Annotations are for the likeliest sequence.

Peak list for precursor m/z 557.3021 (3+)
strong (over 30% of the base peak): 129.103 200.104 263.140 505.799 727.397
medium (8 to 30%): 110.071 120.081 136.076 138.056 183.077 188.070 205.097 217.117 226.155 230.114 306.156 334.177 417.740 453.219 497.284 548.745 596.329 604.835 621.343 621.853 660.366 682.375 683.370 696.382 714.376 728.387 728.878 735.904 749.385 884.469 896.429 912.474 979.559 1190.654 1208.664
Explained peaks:
263.140 y2 +PF
334.177 y3 +A
735.904 y14^2
200.104 b2 +AQ
727.397 y14-17^2
183.077 b2-17
120.081 imm(F)
Possible identities:
#1 AQTQGPVKAETPKAPF 90%
Modifications: none
Chemical formula: C75H120N20O23
Backbone bonds with an ion: 3 of 15
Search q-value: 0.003
Protein match: IQ domain-containing protein N (IQCN, Q9H0B3)
Observed mass: 1668.884 Da
Cleavage: one end was not made by the enzyme

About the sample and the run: Organism(s): Homo sapiens. The study assesses protamine isoforms and post-translational modifications in human sperm to find how they differ in infertile men with reduced sperm motility or low sperm count. Sperm from fertile normozoospermic men, infertile asthenozoospermic men and infertile oligoasthenoteratozoospermic men were analysed by top-down and bottom-up LC-MS. These bottom-up runs digest gel-isolated protamine bands with trypsin, chymotrypsin or elastase. Conditions of this sample: material: sperm; extract: acid-extracted protamines, gel bands of protamine 1 and 2. Protease used: chymotrypsin. The data come from Orbitrap Fusion Lumos.